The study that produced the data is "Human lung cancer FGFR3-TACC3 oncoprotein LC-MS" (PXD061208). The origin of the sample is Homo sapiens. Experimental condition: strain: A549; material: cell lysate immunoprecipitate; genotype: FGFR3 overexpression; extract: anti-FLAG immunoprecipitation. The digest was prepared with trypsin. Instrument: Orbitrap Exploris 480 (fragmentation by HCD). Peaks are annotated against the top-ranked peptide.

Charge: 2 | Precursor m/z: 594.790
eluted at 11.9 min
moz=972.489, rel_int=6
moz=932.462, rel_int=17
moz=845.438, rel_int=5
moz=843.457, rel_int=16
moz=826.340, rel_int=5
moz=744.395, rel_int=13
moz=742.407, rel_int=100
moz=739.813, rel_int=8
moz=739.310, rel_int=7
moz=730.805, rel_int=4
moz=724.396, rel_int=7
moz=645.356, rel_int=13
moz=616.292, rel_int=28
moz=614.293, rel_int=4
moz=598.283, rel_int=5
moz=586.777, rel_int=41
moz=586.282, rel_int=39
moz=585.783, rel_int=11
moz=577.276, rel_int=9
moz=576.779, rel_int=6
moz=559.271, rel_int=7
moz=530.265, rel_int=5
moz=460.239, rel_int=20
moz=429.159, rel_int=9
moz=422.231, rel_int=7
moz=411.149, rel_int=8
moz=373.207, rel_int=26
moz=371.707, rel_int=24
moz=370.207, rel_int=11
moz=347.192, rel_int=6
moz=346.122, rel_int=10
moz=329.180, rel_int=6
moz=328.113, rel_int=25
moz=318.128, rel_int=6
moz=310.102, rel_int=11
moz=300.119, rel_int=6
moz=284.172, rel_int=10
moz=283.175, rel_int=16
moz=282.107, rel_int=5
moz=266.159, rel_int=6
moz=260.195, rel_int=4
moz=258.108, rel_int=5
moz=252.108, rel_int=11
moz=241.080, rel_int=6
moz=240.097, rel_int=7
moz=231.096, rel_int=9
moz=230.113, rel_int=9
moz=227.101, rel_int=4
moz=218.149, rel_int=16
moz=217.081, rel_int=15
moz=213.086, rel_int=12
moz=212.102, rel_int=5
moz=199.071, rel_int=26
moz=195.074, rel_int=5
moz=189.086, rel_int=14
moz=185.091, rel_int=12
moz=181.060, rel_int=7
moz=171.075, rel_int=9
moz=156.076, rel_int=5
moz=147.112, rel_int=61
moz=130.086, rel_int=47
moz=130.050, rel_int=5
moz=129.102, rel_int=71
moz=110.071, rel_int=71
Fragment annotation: 147.112 = y1, 373.207 = y3, 460.239 = y4, 645.356 = y6, 742.407 = y7, 371.707 = y7^2, 843.457 = y8, 422.231 = y8^2, 972.489 = y9, 530.265 = y10^2, 217.081 = b2, 346.122 = b3, 129.102 = y1-H2O, 130.086 = y1-NH3, 724.396 = y7-H2O, 199.071 = b2-H2O, 328.113 = b3-H2O, 429.159 = b4-H2O, 189.086 = a2, 318.128 = a3, 585.783 = precursor-H2O^2, 185.091 = SP internal, 213.086 = ET-H2O internal, 227.101 = PE internal, 231.096 = ET internal, 283.175 = PGK internal, 370.207 = PGKS internal
Call: ESETPGKSPEK
Assignment confidence: very high
Modifications: none; Chemical formula: C49H81N13O21; Calculated mass: 1187.5670 Da; Bonds covered: 8 of 10; Specificity: one end was not made by the enzyme